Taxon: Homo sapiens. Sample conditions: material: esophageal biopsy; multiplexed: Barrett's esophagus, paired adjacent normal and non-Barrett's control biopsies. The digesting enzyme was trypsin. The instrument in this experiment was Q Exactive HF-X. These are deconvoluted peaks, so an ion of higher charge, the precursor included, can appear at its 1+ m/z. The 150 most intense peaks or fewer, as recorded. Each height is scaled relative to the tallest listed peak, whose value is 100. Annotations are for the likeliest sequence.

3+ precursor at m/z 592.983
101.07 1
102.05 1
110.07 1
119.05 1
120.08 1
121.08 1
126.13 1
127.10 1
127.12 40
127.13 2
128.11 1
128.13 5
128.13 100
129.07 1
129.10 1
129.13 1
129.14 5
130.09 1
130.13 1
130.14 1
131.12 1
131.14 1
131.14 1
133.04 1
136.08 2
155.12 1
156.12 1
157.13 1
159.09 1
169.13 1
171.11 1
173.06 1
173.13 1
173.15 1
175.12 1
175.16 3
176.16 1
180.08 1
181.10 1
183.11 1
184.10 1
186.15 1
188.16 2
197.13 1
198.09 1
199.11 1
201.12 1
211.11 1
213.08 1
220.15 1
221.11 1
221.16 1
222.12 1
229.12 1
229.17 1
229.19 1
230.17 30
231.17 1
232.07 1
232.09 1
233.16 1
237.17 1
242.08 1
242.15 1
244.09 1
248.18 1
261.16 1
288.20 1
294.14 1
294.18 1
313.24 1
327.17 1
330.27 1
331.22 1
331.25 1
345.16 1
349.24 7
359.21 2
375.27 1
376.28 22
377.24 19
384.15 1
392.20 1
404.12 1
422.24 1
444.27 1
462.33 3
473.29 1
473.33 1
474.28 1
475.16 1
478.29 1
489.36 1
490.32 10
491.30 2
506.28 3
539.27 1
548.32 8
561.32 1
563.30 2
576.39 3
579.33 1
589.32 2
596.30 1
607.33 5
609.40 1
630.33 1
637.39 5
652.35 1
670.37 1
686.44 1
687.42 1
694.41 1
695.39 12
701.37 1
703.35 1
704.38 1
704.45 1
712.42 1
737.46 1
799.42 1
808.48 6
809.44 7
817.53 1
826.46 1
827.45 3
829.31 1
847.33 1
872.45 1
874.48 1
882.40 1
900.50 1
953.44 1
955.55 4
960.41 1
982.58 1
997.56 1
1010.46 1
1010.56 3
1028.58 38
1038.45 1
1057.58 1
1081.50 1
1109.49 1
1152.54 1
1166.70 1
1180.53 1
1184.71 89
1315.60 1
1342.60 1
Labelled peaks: imm(Q) (101.07), reporter (126.13), reporter (127.12), reporter (127.13), reporter (128.13), reporter (128.13), reporter (129.13), reporter (129.14), reporter (130.13), reporter (130.14), reporter (131.14), reporter (131.14), imm(C(cam)) (133.04), b2 (173.06), intact tag (230.17), intact tag isotope (231.17), a3 (232.09), b3-H2O (242.08), y1 (376.28), y2 (489.36), y3 (576.39), y4-H2O (686.44), y4-NH3 (687.42), y4 (704.45), y5 (817.53), b8-H2O (829.31), b8 (847.33), b9 (960.41)
Proposed peptide: GDSIDQC[Carbamidomethyl]ALIQSIK[TMT6plex] 0.80
Precursor neutral mass: 1775.927 Da